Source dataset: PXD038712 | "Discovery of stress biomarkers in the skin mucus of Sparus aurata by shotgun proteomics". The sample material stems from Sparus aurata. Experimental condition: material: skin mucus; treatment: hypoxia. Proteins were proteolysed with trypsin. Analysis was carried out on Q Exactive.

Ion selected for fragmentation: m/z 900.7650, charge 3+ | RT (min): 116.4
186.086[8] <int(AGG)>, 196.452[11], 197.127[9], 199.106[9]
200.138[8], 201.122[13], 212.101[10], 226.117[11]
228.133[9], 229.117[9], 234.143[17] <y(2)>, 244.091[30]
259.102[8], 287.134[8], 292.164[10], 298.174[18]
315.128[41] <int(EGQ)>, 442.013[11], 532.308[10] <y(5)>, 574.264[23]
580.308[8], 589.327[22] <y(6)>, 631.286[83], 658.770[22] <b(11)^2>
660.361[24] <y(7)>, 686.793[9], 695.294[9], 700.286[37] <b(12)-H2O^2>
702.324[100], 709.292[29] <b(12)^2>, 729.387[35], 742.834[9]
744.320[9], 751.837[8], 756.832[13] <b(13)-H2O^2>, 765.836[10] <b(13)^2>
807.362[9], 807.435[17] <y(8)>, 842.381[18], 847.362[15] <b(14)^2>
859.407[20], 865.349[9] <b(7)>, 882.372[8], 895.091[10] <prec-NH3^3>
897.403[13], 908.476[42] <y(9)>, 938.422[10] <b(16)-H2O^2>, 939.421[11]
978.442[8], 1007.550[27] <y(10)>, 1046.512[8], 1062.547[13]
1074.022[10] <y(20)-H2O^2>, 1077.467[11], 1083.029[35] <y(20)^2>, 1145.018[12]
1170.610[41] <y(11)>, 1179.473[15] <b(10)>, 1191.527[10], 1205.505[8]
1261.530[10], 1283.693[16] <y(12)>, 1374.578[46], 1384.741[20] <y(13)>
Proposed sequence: C(+39.99)TYKPTMEGQHTIYVTFAGGQISK
Conf.: more likely than not
Precursor neutral mass: 2699.273 Da